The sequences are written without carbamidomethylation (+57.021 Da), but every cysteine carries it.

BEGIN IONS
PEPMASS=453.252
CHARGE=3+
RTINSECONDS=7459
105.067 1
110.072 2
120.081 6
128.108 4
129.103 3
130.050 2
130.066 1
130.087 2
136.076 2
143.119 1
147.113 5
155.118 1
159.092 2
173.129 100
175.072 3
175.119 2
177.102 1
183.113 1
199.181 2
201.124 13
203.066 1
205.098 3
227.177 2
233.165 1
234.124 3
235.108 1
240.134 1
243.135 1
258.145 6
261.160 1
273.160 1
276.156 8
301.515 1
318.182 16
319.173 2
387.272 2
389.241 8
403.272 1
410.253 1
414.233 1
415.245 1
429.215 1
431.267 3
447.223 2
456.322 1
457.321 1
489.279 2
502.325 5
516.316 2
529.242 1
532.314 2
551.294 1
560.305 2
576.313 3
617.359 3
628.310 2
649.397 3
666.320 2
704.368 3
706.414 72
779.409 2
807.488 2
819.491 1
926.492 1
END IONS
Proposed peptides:
- ADGALLLGASGLSGR [very likely]
Modifications: none
Chemical formula: C57H100N18O20
Backbone bonds with an ion: 6 of 14
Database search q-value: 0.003
Observed mass: 1356.734 Da
Order not fixed by the main ion series: A1-L7, G8-A9, S13-G14
Assigned peaks: 175.119 (y1) | 319.173 (y3) | 489.279 (y5) | 576.313 (y6) | 704.368 (y8) | 926.492 (b11)

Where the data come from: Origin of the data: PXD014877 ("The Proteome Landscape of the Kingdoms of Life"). Sample conditions: organism: Gallus gallus; fraction: high-pH fraction 7. Digest: trypsin. The spectra come from Q Exactive, and fragmentation was by HCD.